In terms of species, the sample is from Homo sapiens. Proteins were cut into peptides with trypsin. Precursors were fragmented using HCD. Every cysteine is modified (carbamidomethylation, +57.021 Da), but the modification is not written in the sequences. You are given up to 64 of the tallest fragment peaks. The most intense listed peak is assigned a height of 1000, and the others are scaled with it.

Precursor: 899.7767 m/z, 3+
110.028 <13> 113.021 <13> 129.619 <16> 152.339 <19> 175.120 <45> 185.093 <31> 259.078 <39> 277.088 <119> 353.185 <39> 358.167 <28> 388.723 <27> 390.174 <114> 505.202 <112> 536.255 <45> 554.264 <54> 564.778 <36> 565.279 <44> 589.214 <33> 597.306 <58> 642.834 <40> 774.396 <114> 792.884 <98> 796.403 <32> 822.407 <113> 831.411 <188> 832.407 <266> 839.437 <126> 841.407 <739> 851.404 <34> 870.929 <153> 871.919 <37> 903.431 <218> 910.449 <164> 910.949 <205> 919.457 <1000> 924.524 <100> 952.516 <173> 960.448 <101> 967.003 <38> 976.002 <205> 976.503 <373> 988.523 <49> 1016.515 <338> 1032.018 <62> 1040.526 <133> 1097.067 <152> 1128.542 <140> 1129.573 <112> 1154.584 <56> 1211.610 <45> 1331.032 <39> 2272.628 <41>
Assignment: M[Oxidation]ELDLELPPGTGGSPAEGGGSGGGGGLRR (confidence 90%)
Molecular formula: C110H181N35O42S | Calculated mass: 2696.2824 Da | Precursor mass error: +9.6 ppm | Matched intensity: 49% | Bonds covered: 10 of 28 | Taxon: Homo sapiens | Order not fixed by the main ion series: M1-E2, G10-S14, P15-R28
Fragment assignments: {"y1": 175.120, "y15^2+": 642.834, "y20^2+": 822.407, "y21^2+": 870.929, "y22^2+": 919.457, "y23^2+": 976.002, "y24^2+": 1040.526, "y25^2+": 1097.067, "y26^2+": 1154.584, "b2": 277.088, "b3": 390.174, "b4": 505.202, "y22-18^2+": 910.449, "y22-17^2+": 910.949, "y23-18^2+": 967.003, "y24-17^2+": 1032.018, "b2-18": 259.078, "internal SP": 185.093, "internal PPGT": 353.185, "internal ELD": 358.167, "y23^2+ iso1": 976.503}